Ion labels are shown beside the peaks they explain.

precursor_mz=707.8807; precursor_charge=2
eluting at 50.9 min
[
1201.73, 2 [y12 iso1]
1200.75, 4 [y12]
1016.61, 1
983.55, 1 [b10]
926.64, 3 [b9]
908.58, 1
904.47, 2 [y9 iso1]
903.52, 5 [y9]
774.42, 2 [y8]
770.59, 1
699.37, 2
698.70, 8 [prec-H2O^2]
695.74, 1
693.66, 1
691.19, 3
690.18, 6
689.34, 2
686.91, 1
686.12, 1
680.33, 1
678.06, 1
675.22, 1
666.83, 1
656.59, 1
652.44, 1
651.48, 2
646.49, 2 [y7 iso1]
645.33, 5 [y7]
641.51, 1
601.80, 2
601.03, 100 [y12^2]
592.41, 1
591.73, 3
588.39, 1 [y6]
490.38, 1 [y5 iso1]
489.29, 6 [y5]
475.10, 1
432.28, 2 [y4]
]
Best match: LTPSIEEGVGGLSR - 0.99
PTMs: none | Theoretical neutral mass: 1413.7464 Da | Mass error: +0.3 ppm | Bonds covered: 7 of 13 | Residues whose order the peaks leave open: L1-T2, P3-I5, G11-R14

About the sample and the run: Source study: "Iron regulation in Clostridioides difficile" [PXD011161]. The sample comes from Clostridioides difficile 050-P50-2011. Recorded for this sample: material: cells (cytoplasmic proteome); genotype: wild type; treatment: high iron; dose: 15 µM iron; time: exponential growth phase; medium: Clostridium difficile minimal medium (CDMM). Digestion: trypsin. Mass spectrometer: LTQ Orbitrap Elite. Fragmentation method: CID. MS2 resolution: low (0.5 m/z tolerance).